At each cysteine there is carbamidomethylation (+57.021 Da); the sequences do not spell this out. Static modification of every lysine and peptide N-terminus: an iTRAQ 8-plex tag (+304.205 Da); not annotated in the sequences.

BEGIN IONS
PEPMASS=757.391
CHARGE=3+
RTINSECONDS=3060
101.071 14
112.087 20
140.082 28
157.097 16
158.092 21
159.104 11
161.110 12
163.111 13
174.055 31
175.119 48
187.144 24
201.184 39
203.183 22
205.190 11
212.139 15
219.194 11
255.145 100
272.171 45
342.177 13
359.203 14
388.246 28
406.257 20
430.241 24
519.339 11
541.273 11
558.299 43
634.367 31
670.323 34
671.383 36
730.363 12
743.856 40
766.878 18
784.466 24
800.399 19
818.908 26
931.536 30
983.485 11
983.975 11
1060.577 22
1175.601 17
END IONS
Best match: TLDSW(diox)RDEFLIQASPR (probable, 85%); or anything else (unlikely, 15%)
Mods: dioxidation on W5; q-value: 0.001; Precursor neutral mass: 2269.151 Da
Ion assignments:
101.071	immonium Q
112.087	immonium R-17
158.092	y1-17
175.119	y1
255.145	y2-17
272.171	y2
342.177	y3-17
359.203	y3
406.257	b1
430.241	y4
519.339	b2
541.273	y5-17
558.299	y5
634.367	b3
670.323	b8(2+)
671.383	y6
743.856	b9(2+)
766.878	y12-17(2+)
784.466	y7
800.399	b10(2+)
818.908	y13(2+)
931.536	y8
1060.577	y9
1175.601	y10

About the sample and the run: Species: Rattus rattus. Experimental condition: material: INS-1E insulinoma cells; strain: INS-1E. Protein cleavage by trypsin. Acquisition: HCD on LTQ Orbitrap Velos.